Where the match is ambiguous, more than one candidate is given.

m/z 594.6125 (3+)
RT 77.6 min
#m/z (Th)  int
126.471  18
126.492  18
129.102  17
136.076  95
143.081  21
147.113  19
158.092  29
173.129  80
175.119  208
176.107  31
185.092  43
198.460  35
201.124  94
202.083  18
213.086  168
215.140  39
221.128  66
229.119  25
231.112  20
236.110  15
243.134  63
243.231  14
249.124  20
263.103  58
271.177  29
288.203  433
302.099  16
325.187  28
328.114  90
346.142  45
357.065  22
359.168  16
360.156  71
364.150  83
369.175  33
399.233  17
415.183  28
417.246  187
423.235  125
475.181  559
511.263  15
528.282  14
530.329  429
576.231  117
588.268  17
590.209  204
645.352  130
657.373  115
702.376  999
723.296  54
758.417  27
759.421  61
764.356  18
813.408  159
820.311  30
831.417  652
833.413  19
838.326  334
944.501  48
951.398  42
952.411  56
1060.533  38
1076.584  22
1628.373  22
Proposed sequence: FTDPDFDIEGDLEIR
Certainty: confident, 99%
Alternatives: nothing close
Chemical formula: C79H116N18O29
Precursor error: +0.1 ppm
Matched intensity: 82%
Cleavages seen: 12 of 14
From protein: Calpain catalytic domain-containing protein (SMACR_04079, A0A8S8ZMG9)
Residues: 93-107
Protein's organism: Sordaria macrospora
Measured neutral mass: 1780.816 Da
Order taken from the database: F1-T2, P4-D5
Assignments:
m/z 702.376: y6
m/z 831.417: y7
m/z 475.181: internal-DPDF
m/z 288.203: y2
m/z 530.329: y4
m/z 838.326: b7
m/z 175.119: y1
m/z 417.246: y3
m/z 213.086: internal-DP
m/z 813.408: y7-H2O
m/z 645.352: y5
m/z 576.231: b5
m/z 201.124: internal-DI-CO
m/z 328.114: internal-DPD
m/z 364.150: b3
m/z 360.156: internal-PDF
m/z 221.128: a2
m/z 243.134: internal-IE
m/z 263.103: internal-DF
m/z 723.296: b6
m/z 944.501: y8
m/z 346.142: b3-H2O
m/z 185.092: internal-DP-CO
m/z 951.398: b8
m/z 215.140: internal-IE-CO
m/z 820.311: b7-H2O
m/z 271.177: y2-NH3
m/z 158.092: y1-NH3
m/z 415.183: internal-DIEG
m/z 229.119: internal-DI
m/z 249.124: b2
m/z 231.112: b2-H2O
m/z 399.233: y3-H2O
m/z 588.268: internal-PDFDI
m/z 302.099: internal-EGD

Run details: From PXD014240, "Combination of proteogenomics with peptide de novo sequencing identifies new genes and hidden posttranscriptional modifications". Taxon: Sordaria macrospora. Conditions of this sample: strain: R19027 (wild type); genotype: wild type; genome: PRJNA391581; material: mycelium; time: 7 days; medium: BMM liquid medium; method: trypsin digestion, pH 8. Proteins were subjected to digestion with trypsin.